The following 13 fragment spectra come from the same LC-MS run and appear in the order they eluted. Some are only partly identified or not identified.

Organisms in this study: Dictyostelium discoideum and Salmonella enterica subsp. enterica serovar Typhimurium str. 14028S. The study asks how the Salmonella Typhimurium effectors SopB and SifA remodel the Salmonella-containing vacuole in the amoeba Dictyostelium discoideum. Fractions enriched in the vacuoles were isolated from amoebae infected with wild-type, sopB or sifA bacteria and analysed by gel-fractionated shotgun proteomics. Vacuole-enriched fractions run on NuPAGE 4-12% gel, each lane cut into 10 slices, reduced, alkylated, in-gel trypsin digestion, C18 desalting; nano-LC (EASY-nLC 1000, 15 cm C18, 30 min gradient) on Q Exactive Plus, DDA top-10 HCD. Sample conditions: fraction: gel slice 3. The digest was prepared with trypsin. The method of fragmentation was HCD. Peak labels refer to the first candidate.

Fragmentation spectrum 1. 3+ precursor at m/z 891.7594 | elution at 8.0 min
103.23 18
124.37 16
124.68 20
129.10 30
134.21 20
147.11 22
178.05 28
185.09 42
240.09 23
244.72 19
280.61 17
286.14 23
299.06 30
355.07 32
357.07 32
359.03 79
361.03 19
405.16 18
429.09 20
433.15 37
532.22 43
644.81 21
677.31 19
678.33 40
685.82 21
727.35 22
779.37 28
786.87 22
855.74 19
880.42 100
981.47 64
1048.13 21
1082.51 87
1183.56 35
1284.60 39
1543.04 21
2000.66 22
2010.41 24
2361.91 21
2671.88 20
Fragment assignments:
147.11: y(1)
678.33: y(6)
779.37: y(7)
880.42: y(8)
981.47: y(9)
1082.51: y(10)
1183.56: y(11)
1284.60: y(12)
433.15: b(4)
532.22: b(5)
129.10: y(1)-H2O
685.82: b(13)-H2O^2+
786.87: b(15)-H2O^2+
405.16: a(4)
Peptide call: SSEEVKPVESNTTTTTTTTSSEEVK via the M+1 peak
Estimated confidence: 0.90
Close rivals: none
PTMs: none | Explained intensity: 47% | Bonds covered: 10 of 24

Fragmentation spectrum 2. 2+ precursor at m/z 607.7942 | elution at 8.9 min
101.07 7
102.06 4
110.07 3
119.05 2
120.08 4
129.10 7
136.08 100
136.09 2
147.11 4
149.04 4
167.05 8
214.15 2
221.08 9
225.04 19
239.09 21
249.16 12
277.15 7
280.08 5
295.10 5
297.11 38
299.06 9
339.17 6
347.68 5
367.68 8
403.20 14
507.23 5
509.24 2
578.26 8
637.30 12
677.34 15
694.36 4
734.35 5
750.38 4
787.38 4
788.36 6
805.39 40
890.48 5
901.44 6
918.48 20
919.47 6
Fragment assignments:
297.11: y(2)
507.23: b(5)
578.26: b(6)
677.34: b(7)
339.17: b(7)^2+
805.39: b(8)
403.20: b(8)^2+
918.48: b(9)
787.38: b(8)-H2O
788.36: b(8)-NH3
249.16: int(IY-CO)
277.15: int(IY)
101.07: immonium Q
110.07: immonium H
136.08: immonium Y
Peptide call: APHNSAVQIYD
Estimated confidence: 0.99
Close rivals: none
PTMs: none | Explained intensity: 64% | Bonds covered: 5 of 10

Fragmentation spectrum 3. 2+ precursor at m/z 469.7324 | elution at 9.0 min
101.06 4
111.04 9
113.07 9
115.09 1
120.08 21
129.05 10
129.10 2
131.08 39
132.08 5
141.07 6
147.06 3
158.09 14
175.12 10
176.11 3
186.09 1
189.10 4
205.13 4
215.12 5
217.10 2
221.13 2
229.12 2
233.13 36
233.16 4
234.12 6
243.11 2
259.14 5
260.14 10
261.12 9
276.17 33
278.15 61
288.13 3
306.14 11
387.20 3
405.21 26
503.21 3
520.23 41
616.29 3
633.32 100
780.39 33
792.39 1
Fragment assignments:
175.12: y(1)
276.17: y(2)
405.21: y(3)
520.23: y(4)
633.32: y(5)
780.39: y(6)
306.14: b(2)
158.09: y(1)-NH3
259.14: y(2)-NH3
387.20: y(3)-H2O
503.21: y(4)-NH3
616.29: y(5)-NH3
288.13: b(2)-H2O
131.08: a(1)
278.15: a(2)
229.12: int(LD)
120.08: immonium F
Peptide call: (+57.02)-TFLDETR
Estimated confidence: 0.85
Close rivals: anything else - 0.15
PTMs: carbamidomethylation on the N-terminus | Explained intensity: 75% | Bonds covered: 6 of 6

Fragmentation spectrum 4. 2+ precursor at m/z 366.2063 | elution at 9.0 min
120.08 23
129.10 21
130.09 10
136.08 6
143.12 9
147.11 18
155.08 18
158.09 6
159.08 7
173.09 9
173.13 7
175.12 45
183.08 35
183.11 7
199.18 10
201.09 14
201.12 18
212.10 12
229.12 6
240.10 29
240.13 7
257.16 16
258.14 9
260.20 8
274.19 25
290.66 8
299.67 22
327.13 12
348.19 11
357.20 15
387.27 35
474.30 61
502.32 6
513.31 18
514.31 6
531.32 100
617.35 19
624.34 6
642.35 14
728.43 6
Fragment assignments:
175.12: y(1)
274.19: y(2)
387.27: y(3)
474.30: y(4)
531.32: y(5)
201.09: b(2)
158.09: y(1)-NH3
257.16: y(2)-NH3
513.31: y(5)-H2O
183.08: b(2)-H2O
240.10: b(3)-H2O
327.13: b(4)-H2O
173.09: a(2)
357.20: precursor-H2O^2+
159.08: int(TG)
173.13: int(SL-CO)
183.11: int(SL-H2O)
201.12: int(SL)
240.13: int(GSL-H2O)
258.14: int(GSL)
Peptide call: (+27.99)-ATGSLVR
Estimated confidence: 0.75
Close rivals: AT(+27.99)GSLVR - 0.10

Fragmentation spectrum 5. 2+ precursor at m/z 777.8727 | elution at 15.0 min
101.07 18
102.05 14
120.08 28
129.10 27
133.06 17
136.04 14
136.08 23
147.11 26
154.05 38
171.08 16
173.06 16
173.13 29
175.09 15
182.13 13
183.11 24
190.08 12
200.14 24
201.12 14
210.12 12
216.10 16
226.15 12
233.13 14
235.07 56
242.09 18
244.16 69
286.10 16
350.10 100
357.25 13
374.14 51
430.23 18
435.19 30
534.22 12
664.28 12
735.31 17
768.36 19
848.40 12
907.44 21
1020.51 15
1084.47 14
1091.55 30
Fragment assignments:
147.11: y(1)
244.16: y(2)
357.25: y(3)
907.44: y(7)
1020.51: y(8)
1091.55: y(9)
235.07: b(2)
350.10: b(3)
534.22: b(5)
129.10: y(1)-H2O
226.15: y(2)-H2O
171.08: b(2)-CH4SO
286.10: b(3)-CH4SO
768.36: precursor-H2O^2+
102.05: immonium E
136.08: immonium Y
Peptide call: SM(+15.99)DIALEEYEIPK via the M+1 peak
Estimated confidence: 0.99
Close rivals: none
PTMs: oxidation on M2 | Explained intensity: 50% | Bonds covered: 8 of 12

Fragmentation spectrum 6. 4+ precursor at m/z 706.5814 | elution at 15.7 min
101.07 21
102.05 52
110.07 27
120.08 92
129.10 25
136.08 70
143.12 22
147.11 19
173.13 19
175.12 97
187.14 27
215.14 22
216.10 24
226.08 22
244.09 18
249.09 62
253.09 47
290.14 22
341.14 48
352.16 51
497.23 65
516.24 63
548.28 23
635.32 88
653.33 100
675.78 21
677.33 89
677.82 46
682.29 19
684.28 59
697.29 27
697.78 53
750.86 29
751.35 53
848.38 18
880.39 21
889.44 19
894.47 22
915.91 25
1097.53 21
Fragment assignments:
175.12: y(1)
290.14: y(2)
516.24: y(4)
889.44: y(7)
677.33: y(11)^2+
750.86: y(12)^2+
253.09: b(2)
352.16: b(3)
653.33: b(6)
497.23: b(9)^2+
548.28: b(5)-H2O
635.32: b(6)-H2O
187.14: int(TL-CO)
215.14: int(TL)
216.10: int(NE-CO)
226.08: int(NE-H2O)
244.09: int(NE)
341.14: int(PNE)
102.05: immonium E
110.07: immonium H
120.08: immonium F
751.35: y(12)^2+ isotope
Peptide call: DHVTLSPNEAEEFPTHEIM(+15.99)LPEDR via the M+1 peak
Estimated confidence: 0.90
Close rivals: none
PTMs: oxidation on M19 | Explained intensity: 65% | Bonds covered: 10 of 23

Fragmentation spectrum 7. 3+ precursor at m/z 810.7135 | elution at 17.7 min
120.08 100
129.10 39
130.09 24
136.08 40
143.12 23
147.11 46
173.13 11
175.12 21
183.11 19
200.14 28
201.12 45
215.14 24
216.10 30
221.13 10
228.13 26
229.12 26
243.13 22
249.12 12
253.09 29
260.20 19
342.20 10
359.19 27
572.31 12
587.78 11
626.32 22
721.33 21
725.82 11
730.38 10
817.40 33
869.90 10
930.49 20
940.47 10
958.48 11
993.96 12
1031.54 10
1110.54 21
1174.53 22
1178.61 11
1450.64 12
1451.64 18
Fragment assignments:
147.11: y(1)
260.20: y(2)
626.32: y(5)
940.47: y(8)
1174.53: y(10)
587.78: y(10)^2+
1450.64: y(12)
725.82: y(12)^2+
229.12: b(2)
129.10: y(1)-H2O
130.09: y(1)-NH3
1110.54: y(10)-CH4SO
201.12: a(2)
120.08: immonium F
1451.64: y(12) isotope
Peptide call: LDNTTFSSIFESM(+15.99)NSLHDNLK via the M+1 peak
Estimated confidence: 0.85
Close rivals: anything else - 0.15
PTMs: oxidation on M13 | Explained intensity: 47% | Bonds covered: 7 of 20

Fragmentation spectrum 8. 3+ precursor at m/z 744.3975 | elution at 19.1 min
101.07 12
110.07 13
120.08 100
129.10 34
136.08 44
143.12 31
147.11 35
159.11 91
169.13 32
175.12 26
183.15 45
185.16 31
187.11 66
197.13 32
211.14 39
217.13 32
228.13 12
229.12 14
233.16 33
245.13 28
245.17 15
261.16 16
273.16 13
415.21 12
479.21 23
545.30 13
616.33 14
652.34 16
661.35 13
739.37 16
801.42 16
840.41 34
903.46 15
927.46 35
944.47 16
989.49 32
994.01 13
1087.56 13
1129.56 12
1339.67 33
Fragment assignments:
147.11: y(1)
652.34: y(6)
739.37: y(7)
840.41: y(8)
927.46: y(9)
1129.56: y(11)
1339.67: y(13)
187.11: b(2)
415.21: b(4)
129.10: y(1)-H2O
661.35: y(13)-H2O^2+
159.11: a(2)
136.08: immonium Y
Peptide call: SVIDSYILPLTTSTSTTTTTK via the M+1 peak
Estimated confidence: 0.90
Close rivals: none
PTMs: none | Explained intensity: 39% | Bonds covered: 9 of 20

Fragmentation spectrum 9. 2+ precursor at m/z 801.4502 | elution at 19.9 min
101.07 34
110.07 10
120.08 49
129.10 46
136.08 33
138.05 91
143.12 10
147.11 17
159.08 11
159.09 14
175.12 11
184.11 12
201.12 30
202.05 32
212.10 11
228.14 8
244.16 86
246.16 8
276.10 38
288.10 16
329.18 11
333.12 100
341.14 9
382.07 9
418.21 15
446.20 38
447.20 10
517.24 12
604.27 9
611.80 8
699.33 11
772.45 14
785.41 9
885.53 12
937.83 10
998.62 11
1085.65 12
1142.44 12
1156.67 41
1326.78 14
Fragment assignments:
147.11: y(1)
244.16: y(2)
772.45: y(7)
885.53: y(8)
998.62: y(9)
1085.65: y(10)
1156.67: y(11)
1326.78: y(13)
276.10: b(2)
333.12: b(3)
446.20: b(4)
517.24: b(5)
604.27: b(6)
129.10: y(1)-H2O
212.10: b(2)-CH4SO
699.33: b(7)-H2O
101.07: a(1)
418.21: a(4)
159.08: int(AS)
201.12: int(SL)
329.18: int(SLQ)
Peptide call: (+57.02)-AM(+15.99)GLASLLSLQSIPK
Estimated confidence: 0.90
Close rivals: none
PTMs: carbamidomethylation on the N-terminus and oxidation on M2 | Explained intensity: 61% | Bonds covered: 9 of 14

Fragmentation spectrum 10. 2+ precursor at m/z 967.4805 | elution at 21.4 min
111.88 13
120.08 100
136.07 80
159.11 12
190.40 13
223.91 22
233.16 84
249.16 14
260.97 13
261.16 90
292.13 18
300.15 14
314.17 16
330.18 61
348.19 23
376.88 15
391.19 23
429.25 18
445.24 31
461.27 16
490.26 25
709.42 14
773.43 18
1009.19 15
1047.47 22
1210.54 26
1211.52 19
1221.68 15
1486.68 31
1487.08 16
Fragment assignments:
461.27: y(4)
1047.47: y(9)
1210.54: y(10)
1486.68: y(12)
261.16: b(2)
348.19: b(3)
330.18: b(3)-H2O
429.25: b(4)-H2O
233.16: a(2)
120.08: immonium F
136.07: immonium Y
Peptide call: FISVYLYDDLENSLNK via the M+1 peak
Estimated confidence: 0.80
Close rivals: anything else - 0.20

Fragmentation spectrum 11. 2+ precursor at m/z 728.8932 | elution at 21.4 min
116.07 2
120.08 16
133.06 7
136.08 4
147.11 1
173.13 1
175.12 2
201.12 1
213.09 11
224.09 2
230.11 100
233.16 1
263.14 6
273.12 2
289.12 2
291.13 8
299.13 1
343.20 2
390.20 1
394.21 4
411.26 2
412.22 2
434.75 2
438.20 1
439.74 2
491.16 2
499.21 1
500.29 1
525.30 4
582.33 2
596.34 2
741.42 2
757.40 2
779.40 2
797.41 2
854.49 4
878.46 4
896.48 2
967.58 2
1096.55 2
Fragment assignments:
133.06: y(1)
230.11: y(2)
343.20: y(3)
299.13: b(3)
412.22: b(4)
525.30: b(5)
582.33: b(6)
797.41: b(8)
896.48: b(9)
213.09: y(2)-NH3
394.21: b(4)-H2O
779.40: b(8)-H2O
878.46: b(9)-H2O
173.13: int(SL-CO)
201.12: int(SL)
596.34: int(PSLLGQ)
120.08: immonium F
Peptide call: NPSLLGQSVFAIPN
Estimated confidence: 0.99
Close rivals: none
PTMs: none | Explained intensity: 75% | Bonds covered: 9 of 13

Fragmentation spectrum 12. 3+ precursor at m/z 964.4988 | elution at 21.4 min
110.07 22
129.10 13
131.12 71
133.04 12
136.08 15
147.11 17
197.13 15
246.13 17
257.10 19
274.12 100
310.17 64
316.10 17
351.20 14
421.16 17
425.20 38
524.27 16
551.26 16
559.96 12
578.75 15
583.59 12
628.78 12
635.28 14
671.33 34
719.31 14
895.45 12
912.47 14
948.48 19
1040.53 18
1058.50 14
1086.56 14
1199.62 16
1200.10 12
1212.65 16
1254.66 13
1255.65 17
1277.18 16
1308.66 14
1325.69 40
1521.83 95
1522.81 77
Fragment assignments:
147.11: y(1)
310.17: y(2)
425.20: y(3)
524.27: y(4)
671.33: y(5)
912.47: y(7)
1040.53: y(8)
1254.66: y(10)
1325.69: y(11)
1521.83: y(13)
1199.62: y(21)^2+
1308.66: y(23)^2+
274.12: b(2)
421.16: b(3)
719.31: b(6)
635.28: b(11)^2+
129.10: y(1)-H2O
895.45: y(7)-NH3
246.13: a(2)
197.13: int(VP)
110.07: immonium H
133.04: immonium C(cam)
136.08: immonium Y
Peptide call: LC(+57.02)M(+15.99)ANLAEVHNVPVATLQQLFVDYK via the M+2 peak
Estimated confidence: 0.98
Close rivals: none
PTMs: carbamidomethylation on C2 and oxidation on M3 | Explained intensity: 63% | Bonds covered: 15 of 24

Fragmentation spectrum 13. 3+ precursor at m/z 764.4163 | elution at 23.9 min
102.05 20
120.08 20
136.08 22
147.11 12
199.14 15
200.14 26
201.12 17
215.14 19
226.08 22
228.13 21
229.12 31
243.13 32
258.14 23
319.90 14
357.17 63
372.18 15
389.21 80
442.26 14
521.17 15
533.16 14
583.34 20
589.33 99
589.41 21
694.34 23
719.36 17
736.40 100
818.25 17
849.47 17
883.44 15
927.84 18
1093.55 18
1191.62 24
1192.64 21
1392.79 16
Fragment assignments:
147.11: y(1)
389.21: y(3)
589.33: y(5)
736.40: y(6)
849.47: y(7)
1191.62: y(10)
243.13: b(2)
357.17: b(3)
583.34: b(5)
258.14: y(2)-NH3
372.18: y(3)-NH3
719.36: y(6)-NH3
883.44: b(9)-H2O
215.14: a(2)
199.14: int(VV)
200.14: int(NL-CO)
201.12: int(SI)
228.13: int(NL)
229.12: int(VE)
102.05: immonium E
120.08: immonium F
Peptide call: LENLLGSSSVVVENLFSINQK via the M+1 peak
Estimated confidence: 0.90
Close rivals: none
PTMs: none | Explained intensity: 75% | Bonds covered: 9 of 20